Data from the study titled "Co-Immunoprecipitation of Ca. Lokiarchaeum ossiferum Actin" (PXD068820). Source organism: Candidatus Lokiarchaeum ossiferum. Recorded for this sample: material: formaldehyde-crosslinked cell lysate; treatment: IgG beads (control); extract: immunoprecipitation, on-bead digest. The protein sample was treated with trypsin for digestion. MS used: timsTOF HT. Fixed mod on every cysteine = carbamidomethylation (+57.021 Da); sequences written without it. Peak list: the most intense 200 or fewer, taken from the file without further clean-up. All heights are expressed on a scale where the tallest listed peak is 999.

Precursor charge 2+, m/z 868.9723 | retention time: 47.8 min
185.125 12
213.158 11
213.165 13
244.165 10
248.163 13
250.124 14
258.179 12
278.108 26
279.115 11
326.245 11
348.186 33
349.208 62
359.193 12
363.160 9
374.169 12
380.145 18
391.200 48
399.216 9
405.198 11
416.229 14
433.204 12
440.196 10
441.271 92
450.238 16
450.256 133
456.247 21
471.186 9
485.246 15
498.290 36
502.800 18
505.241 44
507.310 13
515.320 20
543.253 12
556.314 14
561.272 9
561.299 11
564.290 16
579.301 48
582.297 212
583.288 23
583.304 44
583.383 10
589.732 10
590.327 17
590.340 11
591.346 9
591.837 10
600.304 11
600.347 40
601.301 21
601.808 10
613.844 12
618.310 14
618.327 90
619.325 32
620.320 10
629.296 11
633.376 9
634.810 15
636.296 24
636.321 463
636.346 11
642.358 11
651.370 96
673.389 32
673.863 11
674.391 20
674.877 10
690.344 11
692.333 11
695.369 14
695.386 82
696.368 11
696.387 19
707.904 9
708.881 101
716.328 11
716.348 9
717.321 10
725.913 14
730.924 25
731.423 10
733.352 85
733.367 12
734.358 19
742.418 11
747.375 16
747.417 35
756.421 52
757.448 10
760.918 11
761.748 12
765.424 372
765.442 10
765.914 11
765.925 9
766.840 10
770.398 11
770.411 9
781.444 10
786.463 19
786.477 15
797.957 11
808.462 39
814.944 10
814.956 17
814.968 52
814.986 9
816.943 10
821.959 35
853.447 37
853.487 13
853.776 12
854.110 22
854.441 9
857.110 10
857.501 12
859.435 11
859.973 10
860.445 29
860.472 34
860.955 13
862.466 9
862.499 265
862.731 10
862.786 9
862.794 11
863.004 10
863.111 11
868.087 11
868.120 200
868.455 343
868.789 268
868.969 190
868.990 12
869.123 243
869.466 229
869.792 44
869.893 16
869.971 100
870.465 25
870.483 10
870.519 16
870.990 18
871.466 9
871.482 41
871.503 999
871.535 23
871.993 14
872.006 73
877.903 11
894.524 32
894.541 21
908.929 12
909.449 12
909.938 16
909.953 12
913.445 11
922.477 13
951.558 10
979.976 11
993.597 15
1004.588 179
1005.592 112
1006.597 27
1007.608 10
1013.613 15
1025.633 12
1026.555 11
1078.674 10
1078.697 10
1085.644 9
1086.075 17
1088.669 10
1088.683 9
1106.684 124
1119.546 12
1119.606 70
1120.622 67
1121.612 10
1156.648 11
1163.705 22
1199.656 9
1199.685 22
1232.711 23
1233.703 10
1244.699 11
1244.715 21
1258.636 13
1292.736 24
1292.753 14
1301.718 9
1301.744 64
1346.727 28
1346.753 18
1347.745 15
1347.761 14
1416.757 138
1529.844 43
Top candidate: NYINLDPVIIPHSGGK [99%]
Calculated monoisotopic mass: 1735.9257 Da
Mass error: +2.5 ppm
Share of listed intensity explained: 24%
Cleavages seen: 10 of 15
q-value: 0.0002
Protein: 30S ribosomal protein S7 (NEF87_001569, A0ABY6HS41)
Location: 71-86
Taxon: Candidatus Lokiarchaeum
Precursor neutral mass: 1735.930 Da
Residues whose order the peaks leave open: N1-Y2, P7-V8, S13-K16
Peak identities: y4 = 348.19; y5 = 485.25; y6 = 582.30; y7 = 695.39; y8 = 808.46; y10 = 1004.59; y10^2 = 502.80; y11 = 1119.61; y12 = 1232.71; y13 = 1346.75; y13^2 = 673.86; b2 = 278.11; b3 = 391.20; b4 = 505.24; b5 = 618.33; b6 = 733.35; y6-H2O = 564.29; b3-NH3 = 374.17; b5-H2O = 600.30; b5-NH3 = 601.30; b6-NH3 = 716.33; a2 = 250.12; a5 = 590.33; parent-H2O^2 = 859.97; parent-NH3^2 = 860.45; parent^2 = 868.97; y6 isotope = 583.30; b5 isotope = 619.33; y7 isotope = 696.39; b6 isotope = 734.36; parent^2 isotope = 869.47; parent^2 2nd isotope = 869.97; parent^2 3rd isotope = 870.47; y10 isotope = 1005.59; y10 2nd isotope = 1006.60; y10 3rd isotope = 1007.61; y13 isotope = 1347.75; y13 isotope = 1347.76